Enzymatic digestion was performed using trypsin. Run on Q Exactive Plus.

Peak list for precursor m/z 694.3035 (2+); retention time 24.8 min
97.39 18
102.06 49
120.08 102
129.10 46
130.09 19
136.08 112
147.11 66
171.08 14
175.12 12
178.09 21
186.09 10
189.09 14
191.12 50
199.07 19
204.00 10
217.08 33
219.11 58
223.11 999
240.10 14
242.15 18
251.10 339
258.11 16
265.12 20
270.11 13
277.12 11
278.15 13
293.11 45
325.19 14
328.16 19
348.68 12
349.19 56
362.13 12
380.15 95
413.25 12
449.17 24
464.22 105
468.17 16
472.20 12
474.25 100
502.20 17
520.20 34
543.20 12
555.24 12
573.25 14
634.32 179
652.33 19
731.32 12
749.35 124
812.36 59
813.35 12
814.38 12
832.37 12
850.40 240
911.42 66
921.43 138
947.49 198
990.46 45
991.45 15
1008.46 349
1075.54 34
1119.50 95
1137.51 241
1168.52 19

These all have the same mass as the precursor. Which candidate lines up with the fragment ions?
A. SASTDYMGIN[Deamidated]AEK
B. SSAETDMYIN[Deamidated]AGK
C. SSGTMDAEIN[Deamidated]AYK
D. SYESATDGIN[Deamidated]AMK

D; SYESATDGIN[Deamidated]AMK. Count of matched b and y ions: 1 for A, 1 for B, 1 for C and 12 for D.

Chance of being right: 0.99
What each peak is:
ion	m/z
y1	147.11
y2	278.15
y3	349.19
y4	464.22
y6	634.32
y7	749.35
y8	850.40
y9	921.43
y10	1008.46
y11	1137.51
b2	251.10
b3	380.15
y1-H2O	129.10
y1-NH3	130.09
y10-H2O	990.46
y10-NH3	991.45
y11-H2O	1119.50
b3-H2O	362.13
b4-H2O	449.17
b5-H2O	520.20
a2	223.11
int. ES-CO	189.09
int. ES-H2O	199.07
int. ES	217.08
int. YE-CO	265.12
int. YE	293.11
immonium E	102.06
immonium Y	136.08